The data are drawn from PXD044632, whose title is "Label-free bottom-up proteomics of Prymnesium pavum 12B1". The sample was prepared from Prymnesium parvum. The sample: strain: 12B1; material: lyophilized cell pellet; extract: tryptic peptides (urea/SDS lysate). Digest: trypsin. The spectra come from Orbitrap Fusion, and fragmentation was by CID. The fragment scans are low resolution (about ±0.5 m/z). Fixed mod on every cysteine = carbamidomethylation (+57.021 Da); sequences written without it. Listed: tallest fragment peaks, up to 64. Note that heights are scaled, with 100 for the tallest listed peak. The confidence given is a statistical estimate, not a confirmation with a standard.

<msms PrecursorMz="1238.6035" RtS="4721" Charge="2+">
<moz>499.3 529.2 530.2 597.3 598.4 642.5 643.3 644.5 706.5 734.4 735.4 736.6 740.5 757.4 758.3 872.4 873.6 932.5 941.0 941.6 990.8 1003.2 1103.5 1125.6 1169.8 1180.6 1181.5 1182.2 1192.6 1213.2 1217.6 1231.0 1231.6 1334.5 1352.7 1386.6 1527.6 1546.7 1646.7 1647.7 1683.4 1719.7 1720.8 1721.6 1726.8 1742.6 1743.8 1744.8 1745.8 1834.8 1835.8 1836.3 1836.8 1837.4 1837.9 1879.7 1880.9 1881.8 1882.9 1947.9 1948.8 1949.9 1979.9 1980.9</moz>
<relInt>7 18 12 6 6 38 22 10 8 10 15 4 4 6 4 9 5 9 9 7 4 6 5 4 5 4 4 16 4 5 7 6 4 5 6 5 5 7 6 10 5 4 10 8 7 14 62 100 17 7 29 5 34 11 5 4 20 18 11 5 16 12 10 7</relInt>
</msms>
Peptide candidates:
1. DAVVLVHPTCGPTQEDDIPGTVR, 90%
Modified residues: only the fixed ones
Elemental formula: C105H170N30O37S
Calculated monoisotopic mass: 2475.2064 Da
Precursor error: -5.6 ppm
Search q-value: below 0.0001
Precursor neutral mass: 2475.192 Da
Order not fixed by the main ion series: D1-V6, P8-T9, C10-E15, P19-R23
Marked peaks: y5 = 529.2, b6 = 597.3, y6 = 642.5, a7 = 706.5, b7 = 734.4, y7 = 757.4, y8 = 872.4, b9 = 932.5, y14-NH3 = 1527.6, b16 = 1719.7, y16 = 1742.6, b17 = 1834.8, y17 = 1879.7, b18 = 1947.9